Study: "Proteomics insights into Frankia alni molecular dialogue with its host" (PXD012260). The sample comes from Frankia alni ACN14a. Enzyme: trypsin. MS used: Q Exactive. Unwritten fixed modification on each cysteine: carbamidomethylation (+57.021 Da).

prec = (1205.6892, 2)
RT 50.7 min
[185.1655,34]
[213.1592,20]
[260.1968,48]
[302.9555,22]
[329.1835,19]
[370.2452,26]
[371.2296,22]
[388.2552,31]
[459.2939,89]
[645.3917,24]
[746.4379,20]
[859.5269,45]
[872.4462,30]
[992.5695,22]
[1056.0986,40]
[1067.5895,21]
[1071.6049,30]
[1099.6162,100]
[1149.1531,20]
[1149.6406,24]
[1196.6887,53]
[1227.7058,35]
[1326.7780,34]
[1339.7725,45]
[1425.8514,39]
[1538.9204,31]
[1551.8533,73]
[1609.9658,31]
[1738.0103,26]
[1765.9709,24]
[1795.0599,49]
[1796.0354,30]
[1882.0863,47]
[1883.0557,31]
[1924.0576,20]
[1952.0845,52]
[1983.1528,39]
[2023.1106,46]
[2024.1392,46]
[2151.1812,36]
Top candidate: IVSGATSGGAALVVRPDITSVAQLK - 0.99
Modified residues: none
Chemical formula: C105H184N30O34
Calculated mass: 2409.3591 Da
Intensity explained: 85%
Source protein: Conserved membrane protein (FRAAL5770, Q0RDR4)
Species: Frankia alni
Neutral mass: 2409.364 Da
Order not fixed by the main ion series: G4-A5, G9-A10, P16-D17, S20-V21, L24-K25
Interpreted peaks:
y23^2 1099.62
y4 459.29
b17 1551.85
parent-H2O^2 1196.69
b21 1952.08
y18 1795.06
y2 260.20
y19 1882.09
b22 2023.11
b15 1339.77
y8 859.53
y22^2 1056.10
y20 1983.15
y13 1425.85
b23 2151.18
y11 1227.71
a2 185.17
y12 1326.78
y15 1609.97
y3 388.26
y14 1538.92
b11 872.45
y10 1071.60
y17 1738.01
y3-H2O 370.25
b19 1765.97
y6 645.39
y3-NH3 371.23
b23-NH3^2 1067.59
y7 746.44
y24^2 1149.15
b2 213.16